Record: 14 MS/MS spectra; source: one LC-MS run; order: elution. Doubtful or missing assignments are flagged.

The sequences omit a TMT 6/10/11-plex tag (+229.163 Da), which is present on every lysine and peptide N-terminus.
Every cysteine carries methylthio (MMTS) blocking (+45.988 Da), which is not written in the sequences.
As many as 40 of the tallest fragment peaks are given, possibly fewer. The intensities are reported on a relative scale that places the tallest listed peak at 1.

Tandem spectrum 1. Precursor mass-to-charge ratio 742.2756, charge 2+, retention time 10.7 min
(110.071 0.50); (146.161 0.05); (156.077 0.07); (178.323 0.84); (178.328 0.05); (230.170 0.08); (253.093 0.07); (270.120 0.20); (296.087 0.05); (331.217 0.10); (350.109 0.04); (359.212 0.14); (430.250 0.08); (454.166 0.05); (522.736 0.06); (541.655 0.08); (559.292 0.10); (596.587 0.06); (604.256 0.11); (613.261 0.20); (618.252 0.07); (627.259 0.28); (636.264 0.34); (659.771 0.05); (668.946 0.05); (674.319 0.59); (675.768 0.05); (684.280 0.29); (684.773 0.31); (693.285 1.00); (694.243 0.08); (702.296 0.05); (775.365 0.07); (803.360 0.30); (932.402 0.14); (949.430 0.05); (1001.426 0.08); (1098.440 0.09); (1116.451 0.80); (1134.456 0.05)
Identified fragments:
110.071 Imm-H
230.170 whole tag
253.093 y_2-NH3
270.120 y_2
331.217 a_1
359.212 b_1
430.250 b_2
454.166 y_4-H3PO4
559.292 b_3
627.259 b_9-H3PO4++
674.319 b_4
693.285 precursor-H3PO4++
775.365 a_5
803.360 b_5
932.402 b_6
1001.426 b_7-H3PO4
1116.451 b_8-H3PO4
Peptide candidates:
- EAEDEES(+79.97)DHN, probability 99%
Monoisotopic mass: 1482.5351 Da | Neutral mass: 1482.537 Da | Order not fixed by the main ion series: S7-D8, H9-N10

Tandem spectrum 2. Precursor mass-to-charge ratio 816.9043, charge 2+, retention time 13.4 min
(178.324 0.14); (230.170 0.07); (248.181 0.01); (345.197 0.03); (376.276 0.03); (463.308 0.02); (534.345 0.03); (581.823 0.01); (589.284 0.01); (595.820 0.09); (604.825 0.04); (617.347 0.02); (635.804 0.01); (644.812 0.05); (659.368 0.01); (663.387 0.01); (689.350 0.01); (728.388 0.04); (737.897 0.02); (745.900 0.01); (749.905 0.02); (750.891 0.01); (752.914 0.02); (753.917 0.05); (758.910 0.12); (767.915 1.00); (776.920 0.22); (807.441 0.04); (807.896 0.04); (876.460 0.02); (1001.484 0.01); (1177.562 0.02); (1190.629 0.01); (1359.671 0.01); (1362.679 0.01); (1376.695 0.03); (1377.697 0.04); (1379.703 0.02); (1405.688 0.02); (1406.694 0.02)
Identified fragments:
230.170 whole tag
345.197 b_1
376.276 y_1
463.308 y_2
534.345 y_3
595.820 y_10-H3PO4++
635.804 y_10-H2O++
644.812 y_10++
659.368 b_4
663.387 y_4
728.388 b_5-H3PO4
767.915 precursor-H3PO4++
807.441 y_6
807.896 precursor-H2O++
876.460 y_7-H3PO4
1001.484 b_8-H3PO4
1190.629 y_10-H3PO4
Peptide candidates:
- DGTRS(+79.97)GSEASK, probability 95%
Monoisotopic mass: 1631.7922 Da | Neutral mass: 1631.794 Da | Order not fixed by the main ion series: G2-R4, G6-S7

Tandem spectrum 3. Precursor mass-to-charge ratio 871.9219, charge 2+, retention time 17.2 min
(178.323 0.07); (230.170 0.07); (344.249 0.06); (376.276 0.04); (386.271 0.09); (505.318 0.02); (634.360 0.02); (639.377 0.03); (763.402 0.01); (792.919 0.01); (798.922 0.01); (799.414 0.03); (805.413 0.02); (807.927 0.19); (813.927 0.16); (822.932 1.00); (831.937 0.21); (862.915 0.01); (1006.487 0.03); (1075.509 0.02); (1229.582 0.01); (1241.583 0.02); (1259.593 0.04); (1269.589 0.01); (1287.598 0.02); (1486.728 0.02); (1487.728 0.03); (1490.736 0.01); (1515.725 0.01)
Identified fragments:
230.170 whole tag
376.276 y_1
386.271 b_1
505.318 y_2
634.360 y_3
639.377 b_4-H3PO4
763.402 y_4
822.932 precursor-H3PO4++
862.915 precursor-H2O++
1006.487 y_7
1075.509 y_8-H3PO4
1259.593 y_10-H3PO4
1269.589 b_10-H3PO4
Peptide candidates:
- RPSS(+79.97)GGEEEEK, probability 80%
- RPS(+79.97)SGGEEEEK, probability 20%
Neutral mass: 1741.829 Da

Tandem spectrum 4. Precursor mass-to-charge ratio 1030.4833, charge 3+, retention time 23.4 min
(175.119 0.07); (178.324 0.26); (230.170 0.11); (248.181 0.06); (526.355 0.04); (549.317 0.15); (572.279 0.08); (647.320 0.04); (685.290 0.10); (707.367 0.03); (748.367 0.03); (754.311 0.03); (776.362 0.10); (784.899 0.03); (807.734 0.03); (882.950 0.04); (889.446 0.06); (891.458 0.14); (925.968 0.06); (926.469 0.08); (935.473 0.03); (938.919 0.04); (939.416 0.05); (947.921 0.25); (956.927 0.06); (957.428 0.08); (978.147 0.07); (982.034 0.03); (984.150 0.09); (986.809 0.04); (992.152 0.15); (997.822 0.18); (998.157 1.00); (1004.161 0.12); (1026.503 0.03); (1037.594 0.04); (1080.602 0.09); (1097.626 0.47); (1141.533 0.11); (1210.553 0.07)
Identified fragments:
175.119 y_1
230.170 whole tag
526.355 internal-PAK
549.317 y_8++
572.279 y_5
647.320 b_5
685.290 internal-PRDNSD
707.367 y_11++
748.367 a_6
776.362 b_6
882.950 y_14-NH3++
889.446 b_7
891.458 y_14++
925.968 y_15-H3PO4++
926.469 y_15-H3PO4++ M+1
947.921 b_16-H3PO4++
997.822 precursor-H3PO4+++
1026.503 b_8
1080.602 y_8-NH3
1097.626 y_8
1141.533 b_9
1210.553 b_10-H3PO4
Peptide candidates:
- GGSSEELHDS(+79.97)PRDNSDPAKPGNER, probability 90%
Monoisotopic mass: 3088.4253 Da | Neutral mass: 3088.428 Da | Order not fixed by the main ion series: G1-E5, P11-D13, N14-D16, P17-K19, P20-E23

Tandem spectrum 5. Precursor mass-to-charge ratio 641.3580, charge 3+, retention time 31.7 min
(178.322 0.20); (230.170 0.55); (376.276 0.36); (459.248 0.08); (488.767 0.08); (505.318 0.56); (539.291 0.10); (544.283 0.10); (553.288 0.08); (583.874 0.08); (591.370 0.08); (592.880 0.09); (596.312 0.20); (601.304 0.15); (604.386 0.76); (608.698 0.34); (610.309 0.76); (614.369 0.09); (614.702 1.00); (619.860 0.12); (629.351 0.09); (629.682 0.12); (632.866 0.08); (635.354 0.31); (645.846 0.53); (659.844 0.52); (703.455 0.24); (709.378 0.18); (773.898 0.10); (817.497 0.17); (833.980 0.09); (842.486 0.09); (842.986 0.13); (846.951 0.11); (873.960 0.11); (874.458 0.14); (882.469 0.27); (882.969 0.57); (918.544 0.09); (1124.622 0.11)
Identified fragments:
230.170 whole tag
376.276 y_1
459.248 b_3++
505.318 y_2
544.283 b_5-H2O++
553.288 b_5++
601.304 b_6-H2O++
604.386 y_3
608.698 precursor-H3PO4+++
610.309 b_6++
635.354 precursor-H2O+++
659.844 b_7++
703.455 y_4
709.378 b_8++
773.898 b_9++
817.497 y_5
918.544 y_6
Peptide candidates:
- KY(+79.97)SSTNVVEK, probability 98%
Monoisotopic mass: 1921.0530 Da | Neutral mass: 1921.052 Da | Order not fixed by the main ion series: K1-S3

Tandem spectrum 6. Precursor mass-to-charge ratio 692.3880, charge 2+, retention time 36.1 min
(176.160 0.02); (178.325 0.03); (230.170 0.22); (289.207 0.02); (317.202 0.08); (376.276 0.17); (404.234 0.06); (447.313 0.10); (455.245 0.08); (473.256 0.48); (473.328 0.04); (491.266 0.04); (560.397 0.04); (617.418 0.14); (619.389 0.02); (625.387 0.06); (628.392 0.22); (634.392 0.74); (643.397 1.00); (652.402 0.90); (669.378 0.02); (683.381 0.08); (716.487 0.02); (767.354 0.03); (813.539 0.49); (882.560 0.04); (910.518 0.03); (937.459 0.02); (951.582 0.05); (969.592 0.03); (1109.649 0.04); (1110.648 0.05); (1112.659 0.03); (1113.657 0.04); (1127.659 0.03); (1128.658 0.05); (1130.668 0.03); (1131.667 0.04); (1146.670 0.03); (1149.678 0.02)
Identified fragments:
230.170 whole tag
289.207 a_1
317.202 b_1
376.276 y_1
404.234 b_2
447.313 y_2
473.256 b_3-H3PO4
560.397 y_3
617.418 y_4
643.397 precursor-H3PO4++
669.378 b_5-H3PO4
683.381 precursor-H2O++
716.487 y_5
767.354 b_5
813.539 y_6
882.560 y_7-H3PO4
910.518 b_8-H3PO4
937.459 b_7
969.592 y_8-H3PO4
Peptide candidates:
- SSS(+79.97)PVGLAK, probability 99%
Monoisotopic mass: 1382.7576 Da | Neutral mass: 1382.761 Da | Order not fixed by the main ion series: none

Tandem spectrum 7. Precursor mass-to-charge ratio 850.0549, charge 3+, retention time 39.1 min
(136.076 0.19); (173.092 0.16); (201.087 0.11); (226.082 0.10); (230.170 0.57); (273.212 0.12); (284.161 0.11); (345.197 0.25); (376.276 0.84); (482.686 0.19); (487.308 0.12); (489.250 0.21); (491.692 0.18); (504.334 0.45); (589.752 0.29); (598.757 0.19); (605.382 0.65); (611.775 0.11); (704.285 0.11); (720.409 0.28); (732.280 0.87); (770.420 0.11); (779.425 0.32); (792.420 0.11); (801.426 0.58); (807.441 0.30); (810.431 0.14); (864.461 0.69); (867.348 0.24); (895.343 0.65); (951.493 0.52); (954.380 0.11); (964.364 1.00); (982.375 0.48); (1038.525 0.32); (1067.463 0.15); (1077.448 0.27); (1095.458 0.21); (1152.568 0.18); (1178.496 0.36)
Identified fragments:
136.076 Imm-Y
173.092 internal-TA
201.087 internal-AE
230.170 whole tag
345.197 b_1
376.276 y_1
487.308 y_2-NH3
489.250 b_3
504.334 y_2
605.382 y_3
704.285 a_4
720.409 y_4
732.280 b_4
807.441 y_5
864.461 y_6
867.348 a_5
895.343 b_5
951.493 y_7
954.380 a_6
964.364 b_6-H2O
982.375 b_6
1038.525 y_8
1067.463 a_7
1077.448 b_7-H2O
1095.458 b_7
1152.568 y_9
1178.496 b_8-H2O
Peptide candidates:
- DSGY(+79.97)YSLTAENSSGSDTQK, probability 99%
Monoisotopic mass: 2547.1420 Da | Neutral mass: 2547.143 Da | Order not fixed by the main ion series: S2-G3, T8-E10

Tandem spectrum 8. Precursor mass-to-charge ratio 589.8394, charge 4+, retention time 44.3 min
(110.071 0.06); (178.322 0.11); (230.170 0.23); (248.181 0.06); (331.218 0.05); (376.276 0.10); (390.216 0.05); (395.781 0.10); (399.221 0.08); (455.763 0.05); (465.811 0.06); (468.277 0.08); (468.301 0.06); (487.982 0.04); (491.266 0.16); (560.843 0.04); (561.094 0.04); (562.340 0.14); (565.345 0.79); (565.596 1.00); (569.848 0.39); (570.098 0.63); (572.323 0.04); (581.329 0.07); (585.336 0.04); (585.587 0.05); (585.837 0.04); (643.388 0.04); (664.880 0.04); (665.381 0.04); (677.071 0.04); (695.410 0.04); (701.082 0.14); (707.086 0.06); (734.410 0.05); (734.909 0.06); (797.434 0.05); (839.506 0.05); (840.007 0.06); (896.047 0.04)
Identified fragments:
110.071 Imm-H
230.170 whole tag
331.218 b_1
376.276 y_1
390.216 b_5-H2O++
395.781 y_3++
399.221 b_5++
455.763 b_6++
465.811 y_5-H3PO4++
468.277 b_2
565.345 precursor-H3PO4++++
565.596 precursor-H3PO4++++ M+1
585.336 precursor-H2O++++
585.587 precursor-NH3++++
585.837 precursor-NH3++++ M+1
664.880 b_9++
665.381 y_7-H2O++
734.909 b_11-H3PO4++
797.434 b_5
839.506 y_11-H3PO4++
840.007 y_11-H3PO4++ M+1
896.047 y_12-H3PO4++
Peptide candidates:
- THLSELVYRAS(+79.97)GKK, probability 99%
Monoisotopic mass: 2355.3284 Da | Neutral mass: 2355.328 Da | Order not fixed by the main ion series: L3-E5, V7-R9, A10-S11, G12-K13

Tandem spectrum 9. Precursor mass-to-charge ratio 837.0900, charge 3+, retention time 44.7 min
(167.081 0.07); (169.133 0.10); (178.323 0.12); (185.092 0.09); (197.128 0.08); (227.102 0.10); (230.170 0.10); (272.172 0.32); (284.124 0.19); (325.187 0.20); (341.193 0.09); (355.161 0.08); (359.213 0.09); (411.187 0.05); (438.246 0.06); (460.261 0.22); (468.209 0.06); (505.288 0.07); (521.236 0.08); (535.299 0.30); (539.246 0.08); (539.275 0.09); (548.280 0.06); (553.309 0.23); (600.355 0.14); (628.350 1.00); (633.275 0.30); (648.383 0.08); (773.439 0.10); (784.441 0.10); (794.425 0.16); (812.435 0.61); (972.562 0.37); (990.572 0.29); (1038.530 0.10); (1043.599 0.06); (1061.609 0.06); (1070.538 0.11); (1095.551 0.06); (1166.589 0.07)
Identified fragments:
167.081 internal-PS-H2O
169.133 internal-PV-CO
185.092 internal-PS
197.128 internal-PV
227.102 internal-PE
230.170 whole tag
272.172 y_2
284.124 internal-PEG
325.187 internal-PVQ
341.193 y_3-H3PO4
355.161 internal-PEGA
359.213 b_1
411.187 internal-PSPE
438.246 y_4-H3PO4
460.261 b_2
468.209 internal-PSPEG
535.299 y_5-H3PO4
539.246 internal-PSPEGA
600.355 a_4
628.350 b_4
633.275 y_5
648.383 y_6-H3PO4
784.441 a_6
794.425 b_6-H2O
812.435 b_6
972.562 y_9-H3PO4
1038.530 b_8
1043.599 y_10-H3PO4
1070.538 y_9
1095.551 b_9
1166.589 b_10
Peptide candidates:
- ETPAPSPEGATTAPVQIPPS(+79.97)PR, probability 99%
Monoisotopic mass: 2508.2464 Da | Neutral mass: 2508.248 Da | Order not fixed by the main ion series: P3-A4, P5-S6, P7-E8, T11-A13, P14-I17, P18-S20, P21-R22

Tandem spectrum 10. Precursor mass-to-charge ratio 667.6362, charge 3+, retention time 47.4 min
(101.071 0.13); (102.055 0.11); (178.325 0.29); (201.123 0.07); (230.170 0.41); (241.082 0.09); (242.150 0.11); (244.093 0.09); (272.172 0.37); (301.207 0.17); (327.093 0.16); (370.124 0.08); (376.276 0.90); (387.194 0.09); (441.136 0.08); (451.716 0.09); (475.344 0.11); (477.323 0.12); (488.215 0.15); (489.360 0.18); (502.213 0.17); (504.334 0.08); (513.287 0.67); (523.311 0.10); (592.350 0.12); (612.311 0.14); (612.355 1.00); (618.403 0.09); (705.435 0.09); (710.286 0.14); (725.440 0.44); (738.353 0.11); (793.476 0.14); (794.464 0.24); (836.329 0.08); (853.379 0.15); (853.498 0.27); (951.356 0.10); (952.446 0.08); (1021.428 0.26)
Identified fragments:
101.071 Imm-Q
230.170 whole tag
242.150 internal-LQ
272.172 y_2
301.207 b_1
513.287 b_3
612.311 y_6-H3PO4
612.355 b_4
710.286 y_6
725.440 b_5
836.329 y_8-H3PO4
853.498 b_6
951.356 y_9-H3PO4
Peptide candidates:
- APDVLQVDGS(+79.97)PSSS(+79.97)PR, probability 85%
- APDVLQVDGS(+79.97)PSS(+79.97)SPR, probability 10%
Monoisotopic mass: 1999.8856 Da | Neutral mass: 1999.887 Da | Order not fixed by the main ion series: P2-D3, V7-S10, P11-S14, P15-R16

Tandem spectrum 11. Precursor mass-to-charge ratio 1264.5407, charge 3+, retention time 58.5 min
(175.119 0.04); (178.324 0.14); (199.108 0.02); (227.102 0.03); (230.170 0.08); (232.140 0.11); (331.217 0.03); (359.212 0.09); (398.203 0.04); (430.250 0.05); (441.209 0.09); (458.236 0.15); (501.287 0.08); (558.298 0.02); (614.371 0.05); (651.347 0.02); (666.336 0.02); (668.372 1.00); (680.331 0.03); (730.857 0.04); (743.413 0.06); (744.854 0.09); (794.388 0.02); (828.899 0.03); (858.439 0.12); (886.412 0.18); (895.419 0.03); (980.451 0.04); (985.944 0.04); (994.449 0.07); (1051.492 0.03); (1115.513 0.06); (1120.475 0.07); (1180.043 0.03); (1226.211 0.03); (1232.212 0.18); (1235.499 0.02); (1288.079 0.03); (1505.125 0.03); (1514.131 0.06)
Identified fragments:
175.119 y_1
199.108 internal-PE-CO
227.102 internal-PE
230.170 whole tag
232.140 y_2
331.217 a_1
359.212 b_1
430.250 b_2
441.209 y_4-NH3
458.236 y_4
501.287 b_3
614.371 b_4
651.347 y_6-NH3
668.372 y_6
680.331 b_10++
743.413 b_5
744.854 b_11++
794.388 b_12++
828.899 b_13-H3PO4++
858.439 b_6
886.412 b_14-H3PO4++
994.449 b_16-H3PO4++
1115.513 b_18-H3PO4++
1120.475 y_10
1235.499 y_11
Peptide candidates:
- EAALEDRESEEVS(+79.97)DSELEQTDSCTDPLPEGR, probability 90%
- EAALEDRESEEVSDS(+79.97)ELEQTDSCTDPLPEGR, probability 5%
Monoisotopic mass: 3790.5913 Da | Neutral mass: 3790.600 Da | Order not fixed by the main ion series: R7-E10, S13-T20, S22-D25, P26-L27, P28-E29

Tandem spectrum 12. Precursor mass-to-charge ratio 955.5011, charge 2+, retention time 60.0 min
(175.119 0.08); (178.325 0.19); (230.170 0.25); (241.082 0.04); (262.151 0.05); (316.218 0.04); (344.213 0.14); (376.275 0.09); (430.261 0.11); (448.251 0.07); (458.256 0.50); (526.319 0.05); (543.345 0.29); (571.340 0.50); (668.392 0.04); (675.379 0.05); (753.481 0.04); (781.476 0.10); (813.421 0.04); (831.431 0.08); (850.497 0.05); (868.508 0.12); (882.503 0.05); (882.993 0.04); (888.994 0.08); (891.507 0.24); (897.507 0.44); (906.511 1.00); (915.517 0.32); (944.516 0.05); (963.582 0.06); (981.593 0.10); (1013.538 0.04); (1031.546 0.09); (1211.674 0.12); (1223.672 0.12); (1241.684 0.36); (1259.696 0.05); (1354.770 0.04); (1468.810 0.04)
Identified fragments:
175.119 y_1
230.170 whole tag
262.151 y_2
316.218 a_1
344.213 b_1
430.261 a_2
448.251 y_4
458.256 b_2
543.345 a_3
571.340 b_3
668.392 b_4
675.379 y_6
753.481 a_5
781.476 b_5
831.431 y_8-H3PO4
850.497 b_6-H2O
868.508 b_6
906.511 precursor-H3PO4++
944.516 y_9-H3PO4
963.582 b_7-H2O
981.593 b_7
1031.546 y_10-H3PO4
1241.684 y_12-H3PO4
1354.770 y_13-H3PO4
1468.810 y_14-H3PO4
Peptide candidates:
- NNLPISISS(+79.97)NISVSR, probability 70%
- NNLPISIS(+79.97)SNISVSR, probability 25%
Neutral mass: 1908.988 Da

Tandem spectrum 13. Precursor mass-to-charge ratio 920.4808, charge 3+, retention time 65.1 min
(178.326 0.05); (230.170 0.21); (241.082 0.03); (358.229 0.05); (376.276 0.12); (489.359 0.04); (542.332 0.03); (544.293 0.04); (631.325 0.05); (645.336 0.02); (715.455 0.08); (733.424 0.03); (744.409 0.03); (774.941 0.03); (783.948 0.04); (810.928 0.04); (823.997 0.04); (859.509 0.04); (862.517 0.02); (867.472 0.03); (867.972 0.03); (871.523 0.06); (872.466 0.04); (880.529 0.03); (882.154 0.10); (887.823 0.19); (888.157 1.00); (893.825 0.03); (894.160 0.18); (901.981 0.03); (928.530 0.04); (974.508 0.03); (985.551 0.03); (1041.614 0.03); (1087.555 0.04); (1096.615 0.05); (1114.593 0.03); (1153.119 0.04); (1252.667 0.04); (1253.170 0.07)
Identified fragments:
230.170 whole tag
358.229 b_1
376.276 y_1
489.359 y_2
544.293 b_3
631.325 b_4
715.455 y_4
744.409 b_5
810.928 b_10++
859.509 y_6
867.472 b_11++
867.972 b_11++ M+1
872.466 b_6
887.823 precursor-H3PO4+++
901.981 b_12-H3PO4++
928.530 y_7-H3PO4
985.551 b_7
1041.614 y_8-H3PO4
1114.593 b_8
Peptide candidates:
- QGESIQLECKIS(+79.97)GSPEIK, probability 95%
Monoisotopic mass: 2758.4255 Da | Neutral mass: 2758.421 Da | Order not fixed by the main ion series: G2-E3, C9-K10, G13-S14, P15-E16

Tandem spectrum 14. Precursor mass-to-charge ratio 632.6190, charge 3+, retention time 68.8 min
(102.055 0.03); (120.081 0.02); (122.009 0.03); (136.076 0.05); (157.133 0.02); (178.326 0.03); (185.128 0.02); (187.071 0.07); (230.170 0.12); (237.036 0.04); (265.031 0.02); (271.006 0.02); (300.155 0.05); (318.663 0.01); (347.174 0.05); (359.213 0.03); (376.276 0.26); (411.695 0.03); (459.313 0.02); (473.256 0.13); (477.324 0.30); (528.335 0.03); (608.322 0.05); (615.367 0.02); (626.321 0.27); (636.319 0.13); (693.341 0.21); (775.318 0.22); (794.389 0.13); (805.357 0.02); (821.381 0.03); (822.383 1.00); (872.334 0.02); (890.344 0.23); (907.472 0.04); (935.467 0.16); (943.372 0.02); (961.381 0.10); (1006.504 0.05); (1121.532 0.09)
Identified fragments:
102.055 Imm-E
136.076 Imm-Y
157.133 internal-LA-CO
185.128 internal-LA
187.071 internal-GE
230.170 whole tag
237.036 internal-DC-CO
265.031 internal-DC
300.155 internal-GEL
359.213 b_1
376.276 y_1
459.313 y_2-H2O
473.256 b_2
477.324 y_2
608.322 a_3
626.321 y_3
636.319 b_3
693.341 b_4
775.318 y_4
794.389 a_5
805.357 b_5-NH3
822.383 b_5
872.334 y_5-H2O
890.344 y_5
907.472 a_6
935.467 b_6
943.372 y_6-H2O
961.381 y_6
1006.504 b_7
1121.532 b_8
Peptide candidates:
- ENYGELADCCTK, probability 99%
Monoisotopic mass: 1894.8339 Da | Neutral mass: 1894.835 Da | Order not fixed by the main ion series: none

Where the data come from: The sample is from Mus musculus. Digestion: trypsin. Tandem mass spectra were obtained on Orbitrap Fusion Lumos.